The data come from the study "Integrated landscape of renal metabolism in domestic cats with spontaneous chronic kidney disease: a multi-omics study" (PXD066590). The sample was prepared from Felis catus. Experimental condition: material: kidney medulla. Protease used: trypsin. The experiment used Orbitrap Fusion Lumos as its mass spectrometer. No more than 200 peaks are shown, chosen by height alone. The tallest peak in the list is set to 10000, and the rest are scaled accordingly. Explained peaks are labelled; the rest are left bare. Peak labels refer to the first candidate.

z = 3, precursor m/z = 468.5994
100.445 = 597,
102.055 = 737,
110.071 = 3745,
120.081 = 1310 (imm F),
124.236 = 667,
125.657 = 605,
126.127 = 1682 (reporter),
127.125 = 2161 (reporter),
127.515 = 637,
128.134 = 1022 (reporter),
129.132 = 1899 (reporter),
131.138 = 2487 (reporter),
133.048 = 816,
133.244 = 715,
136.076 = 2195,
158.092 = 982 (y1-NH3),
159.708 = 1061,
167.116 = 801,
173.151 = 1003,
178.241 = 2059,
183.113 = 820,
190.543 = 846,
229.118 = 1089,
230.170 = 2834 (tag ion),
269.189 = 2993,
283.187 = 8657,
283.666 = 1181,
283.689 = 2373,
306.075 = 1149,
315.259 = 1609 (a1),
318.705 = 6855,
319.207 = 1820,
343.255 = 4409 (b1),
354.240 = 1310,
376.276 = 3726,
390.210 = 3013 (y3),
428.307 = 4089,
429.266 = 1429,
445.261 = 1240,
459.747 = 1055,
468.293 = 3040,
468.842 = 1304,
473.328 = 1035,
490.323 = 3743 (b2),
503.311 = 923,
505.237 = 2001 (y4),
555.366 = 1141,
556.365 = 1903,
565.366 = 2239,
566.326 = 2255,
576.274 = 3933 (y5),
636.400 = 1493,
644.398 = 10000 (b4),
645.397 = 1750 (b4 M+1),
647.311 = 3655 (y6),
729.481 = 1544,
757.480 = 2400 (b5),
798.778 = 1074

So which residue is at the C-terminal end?
R (arginine).

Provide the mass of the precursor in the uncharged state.
Result 1402.776 Da; calc: (m/z − 1.00728) × 3.

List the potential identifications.
(tmt)-IFPGLAADQSR, probability 99%

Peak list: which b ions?
b1, b2, b4 and b5.

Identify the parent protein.
Syntrophin beta 2 (SNTB2, A0ABI7WBV6), residues 145 to 155.

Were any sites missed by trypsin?
No, none.